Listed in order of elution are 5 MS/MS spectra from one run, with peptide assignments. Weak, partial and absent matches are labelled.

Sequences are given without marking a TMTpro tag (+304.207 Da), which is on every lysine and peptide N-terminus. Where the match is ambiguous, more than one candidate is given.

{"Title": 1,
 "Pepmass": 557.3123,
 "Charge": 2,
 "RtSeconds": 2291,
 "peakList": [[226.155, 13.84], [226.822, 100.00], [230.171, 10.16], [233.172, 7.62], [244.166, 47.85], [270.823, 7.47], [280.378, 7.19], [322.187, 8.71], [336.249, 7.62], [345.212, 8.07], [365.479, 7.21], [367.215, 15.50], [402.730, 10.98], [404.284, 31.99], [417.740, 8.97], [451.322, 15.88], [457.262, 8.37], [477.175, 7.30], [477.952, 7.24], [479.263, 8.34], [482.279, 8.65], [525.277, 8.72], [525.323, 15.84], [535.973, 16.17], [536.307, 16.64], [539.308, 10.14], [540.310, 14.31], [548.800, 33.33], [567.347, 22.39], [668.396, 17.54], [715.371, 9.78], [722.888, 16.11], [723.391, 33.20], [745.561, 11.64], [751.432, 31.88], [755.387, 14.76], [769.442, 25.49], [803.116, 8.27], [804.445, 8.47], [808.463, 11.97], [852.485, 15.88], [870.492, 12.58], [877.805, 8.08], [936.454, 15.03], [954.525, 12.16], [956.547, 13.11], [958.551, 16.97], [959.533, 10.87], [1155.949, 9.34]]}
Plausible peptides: unidentified

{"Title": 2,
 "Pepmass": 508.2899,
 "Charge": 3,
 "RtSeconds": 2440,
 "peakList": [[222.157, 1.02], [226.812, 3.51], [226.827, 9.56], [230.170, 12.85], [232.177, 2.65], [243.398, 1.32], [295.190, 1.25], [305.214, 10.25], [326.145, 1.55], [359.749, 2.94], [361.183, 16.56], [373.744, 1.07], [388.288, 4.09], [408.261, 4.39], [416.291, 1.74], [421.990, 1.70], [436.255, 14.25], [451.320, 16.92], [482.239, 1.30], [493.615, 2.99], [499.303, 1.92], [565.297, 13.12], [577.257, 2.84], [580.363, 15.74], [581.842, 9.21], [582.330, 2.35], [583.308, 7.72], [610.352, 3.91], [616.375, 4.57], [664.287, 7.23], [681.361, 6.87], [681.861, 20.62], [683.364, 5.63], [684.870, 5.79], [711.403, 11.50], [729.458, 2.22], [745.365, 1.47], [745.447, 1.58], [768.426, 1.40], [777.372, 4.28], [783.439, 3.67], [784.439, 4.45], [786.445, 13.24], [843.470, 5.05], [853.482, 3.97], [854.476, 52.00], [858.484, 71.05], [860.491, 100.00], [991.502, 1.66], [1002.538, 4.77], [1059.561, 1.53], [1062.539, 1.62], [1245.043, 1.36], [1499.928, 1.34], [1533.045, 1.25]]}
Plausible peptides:
#1 RATILSTDGER: probable
Matched intensity: 13%; Bonds covered: 7 of 10; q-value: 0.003; Protein match: UvrABC system protein A (uvrA, Q6MRC9); Protein's organism: Bdellovibrio bacteriovorus; Order taken from the database: T3-I4, T7-D8, E10-R11
Fragment matches:
m/z 361.183: y3
m/z 577.257: y5
m/z 664.287: y6
m/z 777.372: y7
m/z 991.502: y9
m/z 1062.539: y10
m/z 373.744: b4(2+)
m/z 581.842: b8(2+)
m/z 610.352: b9(2+)
m/z 616.375: b3-17
m/z 729.458: b4-17
m/z 305.214: whole tag

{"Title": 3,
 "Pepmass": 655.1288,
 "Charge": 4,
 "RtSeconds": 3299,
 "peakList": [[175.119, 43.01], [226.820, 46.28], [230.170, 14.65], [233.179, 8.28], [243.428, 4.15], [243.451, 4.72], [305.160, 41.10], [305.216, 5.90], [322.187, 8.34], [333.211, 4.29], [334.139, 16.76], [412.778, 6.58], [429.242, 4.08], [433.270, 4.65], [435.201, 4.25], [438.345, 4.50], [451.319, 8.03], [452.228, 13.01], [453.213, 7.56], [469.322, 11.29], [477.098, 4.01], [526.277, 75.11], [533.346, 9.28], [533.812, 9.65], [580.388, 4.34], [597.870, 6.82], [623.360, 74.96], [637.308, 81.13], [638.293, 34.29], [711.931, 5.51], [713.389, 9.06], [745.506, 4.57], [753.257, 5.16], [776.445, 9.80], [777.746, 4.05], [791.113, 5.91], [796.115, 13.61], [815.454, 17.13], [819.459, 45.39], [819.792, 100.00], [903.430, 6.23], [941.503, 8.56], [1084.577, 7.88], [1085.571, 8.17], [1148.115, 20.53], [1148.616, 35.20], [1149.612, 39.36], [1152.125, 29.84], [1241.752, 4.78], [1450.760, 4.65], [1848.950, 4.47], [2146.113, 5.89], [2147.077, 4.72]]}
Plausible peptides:
#1 KSIQEDLEQTETKR: favoured
Fragment matches:
m/z 175.119: y1
m/z 533.812: y6(2+)
m/z 412.778: b2(2+)
m/z 469.322: b3(2+)
m/z 533.346: b4(2+)
m/z 597.870: b5(2+)
m/z 711.931: b7(2+)
m/z 776.445: b8(2+)
m/z 305.216: whole tag

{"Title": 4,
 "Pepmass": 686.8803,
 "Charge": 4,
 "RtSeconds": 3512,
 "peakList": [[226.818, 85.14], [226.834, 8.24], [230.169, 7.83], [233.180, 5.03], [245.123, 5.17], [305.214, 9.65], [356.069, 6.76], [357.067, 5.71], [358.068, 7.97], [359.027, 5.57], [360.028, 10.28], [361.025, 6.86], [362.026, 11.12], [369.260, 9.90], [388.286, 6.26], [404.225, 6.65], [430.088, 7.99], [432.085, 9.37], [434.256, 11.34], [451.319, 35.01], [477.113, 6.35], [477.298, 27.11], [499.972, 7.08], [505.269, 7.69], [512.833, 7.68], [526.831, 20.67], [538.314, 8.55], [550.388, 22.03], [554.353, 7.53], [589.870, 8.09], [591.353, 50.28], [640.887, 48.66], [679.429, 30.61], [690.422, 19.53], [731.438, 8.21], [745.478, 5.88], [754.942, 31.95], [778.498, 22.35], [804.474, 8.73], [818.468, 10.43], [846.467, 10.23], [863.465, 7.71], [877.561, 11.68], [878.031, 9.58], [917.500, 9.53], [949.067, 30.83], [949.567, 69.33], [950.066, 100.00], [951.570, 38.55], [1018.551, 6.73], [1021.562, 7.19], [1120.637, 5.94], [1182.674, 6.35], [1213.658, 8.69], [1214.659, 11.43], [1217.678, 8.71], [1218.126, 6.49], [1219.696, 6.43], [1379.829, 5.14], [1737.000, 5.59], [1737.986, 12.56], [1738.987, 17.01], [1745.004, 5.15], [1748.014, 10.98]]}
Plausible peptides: unidentified

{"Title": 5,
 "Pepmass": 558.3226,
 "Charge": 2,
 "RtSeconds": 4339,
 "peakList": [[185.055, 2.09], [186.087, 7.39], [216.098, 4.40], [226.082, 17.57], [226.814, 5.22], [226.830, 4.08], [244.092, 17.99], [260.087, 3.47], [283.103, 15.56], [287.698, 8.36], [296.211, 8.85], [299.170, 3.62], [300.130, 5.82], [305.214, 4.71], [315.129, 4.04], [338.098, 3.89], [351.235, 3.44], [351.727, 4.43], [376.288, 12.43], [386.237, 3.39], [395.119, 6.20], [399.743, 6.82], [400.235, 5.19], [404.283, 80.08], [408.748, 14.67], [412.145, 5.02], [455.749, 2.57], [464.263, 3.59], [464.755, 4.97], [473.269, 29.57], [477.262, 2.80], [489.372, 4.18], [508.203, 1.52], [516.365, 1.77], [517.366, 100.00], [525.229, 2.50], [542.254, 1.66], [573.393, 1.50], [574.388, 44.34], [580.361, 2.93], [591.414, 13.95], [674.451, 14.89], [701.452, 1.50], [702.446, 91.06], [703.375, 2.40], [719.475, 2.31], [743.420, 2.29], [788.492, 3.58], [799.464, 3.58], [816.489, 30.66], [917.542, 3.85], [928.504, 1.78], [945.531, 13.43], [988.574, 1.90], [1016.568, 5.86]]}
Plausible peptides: none found

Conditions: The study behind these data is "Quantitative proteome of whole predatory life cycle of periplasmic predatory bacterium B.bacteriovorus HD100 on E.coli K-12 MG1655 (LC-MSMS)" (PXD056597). The sample originates from Bdellovibrio bacteriovorus HD100. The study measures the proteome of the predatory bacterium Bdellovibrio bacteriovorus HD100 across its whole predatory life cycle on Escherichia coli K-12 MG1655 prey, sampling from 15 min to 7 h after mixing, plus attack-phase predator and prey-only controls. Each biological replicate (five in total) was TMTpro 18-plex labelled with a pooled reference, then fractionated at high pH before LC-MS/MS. Sample details: strain: HD100 and K-12 MG1655; material: cell pellet; genotype: wild type; medium: Ca/HEPES buffer. Proteolysis: trypsin. The mass spectrometer used for acquisition was Orbitrap Fusion Lumos.